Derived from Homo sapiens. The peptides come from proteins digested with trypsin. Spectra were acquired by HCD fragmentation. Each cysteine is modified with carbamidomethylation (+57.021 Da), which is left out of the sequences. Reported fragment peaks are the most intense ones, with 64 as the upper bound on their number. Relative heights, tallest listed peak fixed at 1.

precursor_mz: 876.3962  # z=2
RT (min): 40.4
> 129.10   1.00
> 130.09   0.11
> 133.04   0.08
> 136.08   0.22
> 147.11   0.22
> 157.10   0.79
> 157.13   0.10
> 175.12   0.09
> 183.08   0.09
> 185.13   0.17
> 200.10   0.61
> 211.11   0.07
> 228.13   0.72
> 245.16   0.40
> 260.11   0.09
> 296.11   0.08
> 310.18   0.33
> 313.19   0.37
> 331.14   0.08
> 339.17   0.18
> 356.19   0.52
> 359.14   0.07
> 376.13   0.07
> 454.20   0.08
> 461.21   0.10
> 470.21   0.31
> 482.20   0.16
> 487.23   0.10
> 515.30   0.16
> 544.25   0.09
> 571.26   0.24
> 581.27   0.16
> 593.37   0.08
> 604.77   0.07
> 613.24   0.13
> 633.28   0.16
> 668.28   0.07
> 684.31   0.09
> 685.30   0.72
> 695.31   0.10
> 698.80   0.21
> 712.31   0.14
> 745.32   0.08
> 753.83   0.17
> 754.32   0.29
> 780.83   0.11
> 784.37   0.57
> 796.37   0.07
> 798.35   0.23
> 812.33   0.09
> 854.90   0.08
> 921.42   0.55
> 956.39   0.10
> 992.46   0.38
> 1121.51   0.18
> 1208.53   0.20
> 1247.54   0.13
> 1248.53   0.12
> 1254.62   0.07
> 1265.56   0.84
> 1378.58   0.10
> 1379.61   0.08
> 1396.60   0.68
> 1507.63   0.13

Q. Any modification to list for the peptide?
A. Affirmative: carbamylation on the N-terminus.

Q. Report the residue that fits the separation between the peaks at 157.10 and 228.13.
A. A gap of 71.03 fits alanine (A), residue mass 71.04.

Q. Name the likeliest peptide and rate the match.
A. (carb)-IAQMGSEAHVNTCYK 99%

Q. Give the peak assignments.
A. a1 at 129.10, y1-NH3 at 130.09, imm C(cam) at 133.04, imm Y at 136.08, y1 at 147.11, b1 at 157.10, int AQ at 200.10, b2 at 228.13, int QM at 260.11, y2 at 310.18, int AQM at 331.14, b3-NH3 at 339.17, b3 at 356.19, int NTC at 376.13, y7²⁺ at 461.21, y3 at 470.21, b4 at 487.23, b5 at 544.25, y4 at 571.26, y10²⁺ at 604.77, y11²⁺ at 633.28, y5-NH3 at 668.28, y5 at 685.30, y12²⁺ at 698.80, y13-H2O²⁺ at 753.83, y13-NH3²⁺ at 754.32, y6 at 784.37, y14²⁺ at 798.35, y7 at 921.42, y8 at 992.46, y9 at 1121.51, y10 at 1208.53, y11-H2O at 1247.54, y11-NH3 at 1248.53, y11 at 1265.56, y12-H2O at 1378.58, y12 at 1396.60, y13-NH3 at 1507.63

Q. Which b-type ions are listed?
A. b1, b2, b3, b4 and b5.

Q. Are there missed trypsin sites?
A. It has none.

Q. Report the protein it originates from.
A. MOB kinase activator 3A (MOB3A, Q96BX8), residues 174 to 188.